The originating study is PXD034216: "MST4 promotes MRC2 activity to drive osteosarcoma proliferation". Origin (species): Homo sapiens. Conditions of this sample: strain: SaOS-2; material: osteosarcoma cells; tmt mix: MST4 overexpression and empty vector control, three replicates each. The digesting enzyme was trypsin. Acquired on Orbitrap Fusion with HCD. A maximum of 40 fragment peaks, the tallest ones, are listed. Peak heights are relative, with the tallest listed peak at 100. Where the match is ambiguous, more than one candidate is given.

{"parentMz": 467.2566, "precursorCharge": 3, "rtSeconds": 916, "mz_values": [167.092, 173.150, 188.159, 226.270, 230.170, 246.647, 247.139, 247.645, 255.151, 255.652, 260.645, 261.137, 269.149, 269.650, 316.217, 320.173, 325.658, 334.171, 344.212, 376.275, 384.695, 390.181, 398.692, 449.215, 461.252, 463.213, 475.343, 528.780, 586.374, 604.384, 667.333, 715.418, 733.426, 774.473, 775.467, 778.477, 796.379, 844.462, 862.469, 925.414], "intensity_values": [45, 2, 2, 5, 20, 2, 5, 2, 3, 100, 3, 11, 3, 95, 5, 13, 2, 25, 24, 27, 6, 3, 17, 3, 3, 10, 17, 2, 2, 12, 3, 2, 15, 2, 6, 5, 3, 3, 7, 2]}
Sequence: (tmt)-NH(cam)EEEVK(tmt)
Assignment confidence: high, 90%
PTMs: a TMT 6/10/11-plex tag on the N-terminus, carbamidomethylation on H2 and a TMT 6/10/11-plex tag on K7
Share of listed intensity explained: 61%
Backbone bonds with an ion: 6 of 6
Neutral mass: 1398.748 Da
Identified fragments:
376.275: y1
475.343: y2
604.384: y3
733.426: y4
862.469: y5
528.780: y6++
344.212: b1
269.650: b2++
667.333: b3
334.171: b3++
796.379: b4
398.692: b4++
925.414: b5
463.213: b5++
586.374: y3-H2O
715.418: y4-H2O
844.462: y5-H2O
260.645: b2-H2O++
261.137: b2-NH3++
325.658: b3-NH3++
390.181: b4-NH3++
316.217: a1
461.252: parent-H2O+++
230.170: cleaved tag